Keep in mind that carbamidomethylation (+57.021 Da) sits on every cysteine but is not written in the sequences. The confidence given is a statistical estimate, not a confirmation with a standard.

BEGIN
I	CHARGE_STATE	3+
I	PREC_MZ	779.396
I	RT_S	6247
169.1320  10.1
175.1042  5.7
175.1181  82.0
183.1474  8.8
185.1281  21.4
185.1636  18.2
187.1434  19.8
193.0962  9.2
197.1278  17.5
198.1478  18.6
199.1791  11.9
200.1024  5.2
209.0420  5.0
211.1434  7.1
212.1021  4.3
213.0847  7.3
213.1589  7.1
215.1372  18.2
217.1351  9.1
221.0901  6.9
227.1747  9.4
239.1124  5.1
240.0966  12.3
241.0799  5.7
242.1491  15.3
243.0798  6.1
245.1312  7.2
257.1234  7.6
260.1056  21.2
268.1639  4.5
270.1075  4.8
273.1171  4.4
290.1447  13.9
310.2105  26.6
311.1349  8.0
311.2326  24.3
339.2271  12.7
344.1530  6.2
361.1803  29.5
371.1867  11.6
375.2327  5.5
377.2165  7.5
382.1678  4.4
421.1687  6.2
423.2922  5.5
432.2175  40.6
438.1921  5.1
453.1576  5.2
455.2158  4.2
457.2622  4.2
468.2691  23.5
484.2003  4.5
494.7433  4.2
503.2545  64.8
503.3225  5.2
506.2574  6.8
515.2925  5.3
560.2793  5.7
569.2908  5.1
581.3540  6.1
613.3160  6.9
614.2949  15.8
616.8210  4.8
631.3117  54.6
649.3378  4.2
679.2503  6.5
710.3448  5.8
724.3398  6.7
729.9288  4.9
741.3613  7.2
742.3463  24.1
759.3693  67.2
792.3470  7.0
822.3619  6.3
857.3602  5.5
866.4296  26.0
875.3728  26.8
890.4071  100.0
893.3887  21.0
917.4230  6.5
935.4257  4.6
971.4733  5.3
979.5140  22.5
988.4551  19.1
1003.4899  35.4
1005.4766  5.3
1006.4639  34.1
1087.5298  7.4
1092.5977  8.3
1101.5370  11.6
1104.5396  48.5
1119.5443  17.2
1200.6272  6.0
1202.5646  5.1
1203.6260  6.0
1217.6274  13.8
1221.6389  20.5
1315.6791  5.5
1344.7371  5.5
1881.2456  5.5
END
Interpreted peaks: 175.1181 is y1 +R; 290.1447 is y2 +D; 361.1803 is y3 +A; 432.2175 is y4 +A; 503.2545 is y5 +A; 631.3117 is y6 +Q; 759.3693 is y7 +Q; 890.4071 is y8 +M; 1003.4899 is y9 +L; 1104.5396 is y10 +T; 1217.6274 is y11 +L; 185.1281 is b2 +LA; 242.1491 is b3 +G; 792.3470 is b7; 893.3887 is b8 +T; 1006.4639 is b9 +L; 1119.5443 is b10 +L; 273.1171 is y2-17; 344.1530 is y3-17; 614.2949 is y6-17; 741.3613 is y7-18; 742.3463 is y7-17; 371.1867 is y7-18^2; 1087.5298 is y10-17; 875.3728 is b8-18; 988.4551 is b9-18; 1101.5370 is b10-18; 1315.6791 is b12-18; 187.1434 is internal-TL-28; 193.0962 is internal-GY-28; 197.1278 is internal-TL-18; 199.1791 is internal-LL-28; 200.1024 is internal-QA; 215.1372 is internal-TL; 217.1351 is internal-LM-28; 221.0901 is internal-GY; 227.1747 is internal-LL; 245.1312 is internal-LM; 257.1234 is internal-QQ; 260.1056 is internal-MQ; 421.1687 is internal-AGYE; 457.2622 is internal-ETLL
Shortlist:
* LAGYEEETLLLTLMQQAAADR (very strong, 99%)
Mods: none
Chemical formula: C101H166N26O35S
Theoretical neutral mass: 2335.1730 Da
Matched intensity: 66%
Cleavages seen: 16 of 20
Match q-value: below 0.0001
Taxon: Nitrospira moscoviensis

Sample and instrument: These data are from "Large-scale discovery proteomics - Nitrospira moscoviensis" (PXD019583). The material is from Nitrospira moscoviensis. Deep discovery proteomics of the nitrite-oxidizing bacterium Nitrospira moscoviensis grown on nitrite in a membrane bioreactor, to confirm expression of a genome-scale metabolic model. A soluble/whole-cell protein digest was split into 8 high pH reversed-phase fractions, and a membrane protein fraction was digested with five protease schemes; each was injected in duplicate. Sample conditions: run type: fraction series; strain: M-1; genome: NZ_CP011801.1; material: cells; medium: NOB mineral salts medium with nitrite; setting: membrane bioreactor, steady state; extract: soluble protein fraction, high pH reversed-phase fractionated; fraction: high pH fraction 6. Digest: trypsin. The instrument used was Q Exactive.